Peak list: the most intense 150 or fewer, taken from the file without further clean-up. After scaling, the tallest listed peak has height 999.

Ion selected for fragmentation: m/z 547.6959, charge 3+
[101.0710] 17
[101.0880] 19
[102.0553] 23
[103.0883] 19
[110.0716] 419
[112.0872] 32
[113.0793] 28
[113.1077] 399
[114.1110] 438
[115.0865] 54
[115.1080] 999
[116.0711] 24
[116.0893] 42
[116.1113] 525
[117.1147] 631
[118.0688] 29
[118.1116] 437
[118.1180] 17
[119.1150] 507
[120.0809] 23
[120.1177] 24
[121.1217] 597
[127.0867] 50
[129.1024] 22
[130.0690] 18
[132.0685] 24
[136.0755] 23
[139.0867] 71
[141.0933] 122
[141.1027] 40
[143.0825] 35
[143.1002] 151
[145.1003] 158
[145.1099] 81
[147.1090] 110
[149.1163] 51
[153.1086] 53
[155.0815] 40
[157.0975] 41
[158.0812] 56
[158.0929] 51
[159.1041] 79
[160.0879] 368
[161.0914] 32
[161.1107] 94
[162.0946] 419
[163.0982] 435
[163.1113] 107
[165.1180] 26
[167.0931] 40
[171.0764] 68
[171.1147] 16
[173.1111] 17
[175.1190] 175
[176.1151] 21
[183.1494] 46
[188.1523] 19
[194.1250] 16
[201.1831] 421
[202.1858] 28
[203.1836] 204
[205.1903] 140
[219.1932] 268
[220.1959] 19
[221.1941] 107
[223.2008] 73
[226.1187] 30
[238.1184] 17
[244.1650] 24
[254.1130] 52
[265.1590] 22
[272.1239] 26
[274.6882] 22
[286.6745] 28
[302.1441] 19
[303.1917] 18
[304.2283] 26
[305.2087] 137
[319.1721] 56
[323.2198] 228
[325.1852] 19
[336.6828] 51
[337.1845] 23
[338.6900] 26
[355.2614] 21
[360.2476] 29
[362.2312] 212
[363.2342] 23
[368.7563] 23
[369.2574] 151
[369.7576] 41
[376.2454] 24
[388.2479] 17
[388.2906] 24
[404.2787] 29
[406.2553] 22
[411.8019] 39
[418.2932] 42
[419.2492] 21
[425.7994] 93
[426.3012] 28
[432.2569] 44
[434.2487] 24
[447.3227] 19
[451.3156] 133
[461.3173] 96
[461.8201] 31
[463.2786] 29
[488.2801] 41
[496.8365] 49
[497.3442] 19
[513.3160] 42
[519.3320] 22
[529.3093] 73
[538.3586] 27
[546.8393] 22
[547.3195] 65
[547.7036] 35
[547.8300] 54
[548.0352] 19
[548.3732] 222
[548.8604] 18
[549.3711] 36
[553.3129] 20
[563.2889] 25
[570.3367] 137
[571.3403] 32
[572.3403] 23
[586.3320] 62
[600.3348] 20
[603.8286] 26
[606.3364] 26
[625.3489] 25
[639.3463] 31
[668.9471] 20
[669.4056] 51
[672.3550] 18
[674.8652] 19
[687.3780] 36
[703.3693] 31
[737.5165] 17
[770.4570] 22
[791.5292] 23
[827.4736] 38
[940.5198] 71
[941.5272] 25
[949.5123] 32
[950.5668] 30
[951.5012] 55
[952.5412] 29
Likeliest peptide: [iTRAQ8plex]-K[iTRAQ8plex]LAATPK[iTRAQ8plex]
ID confidence: 90%
Modifications: an iTRAQ 8-plex tag on the N-terminus, an iTRAQ 8-plex tag on K1 and an iTRAQ 8-plex tag on K7
Monoisotopic mass: 1640.0753 Da
Bonds covered: 6 of 6
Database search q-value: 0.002
Taxon: Homo sapiens
Observed mass: 1640.066 Da
Peak identities:
| m/z | ion |
|---|---|
| 113.1077 | tag reporter |
| 114.1110 | tag reporter |
| 115.1080 | tag reporter |
| 116.1113 | tag reporter |
| 117.1147 | tag reporter |
| 118.1116 | tag reporter |
| 118.1180 | tag reporter |
| 119.1150 | tag reporter |
| 120.1177 | tag reporter |
| 121.1217 | tag reporter |
| 274.6882 | y2^2 |
| 305.2087 | intact tag |
| 369.2574 | b1^2 |
| 369.7576 | b1^2 M+1 |
| 425.7994 | b2^2 |
| 426.3012 | b2^2 M+1 |
| 451.3156 | y1 |
| 461.3173 | b3^2 |
| 461.8201 | b3^2 M+1 |
| 496.8365 | b4^2 |
| 538.3586 | b5-H2O^2 |

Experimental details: The sample under study is from Homo sapiens. The sample: material: uterosacral ligament connective tissue. Protease used: trypsin. Run on Q Exactive.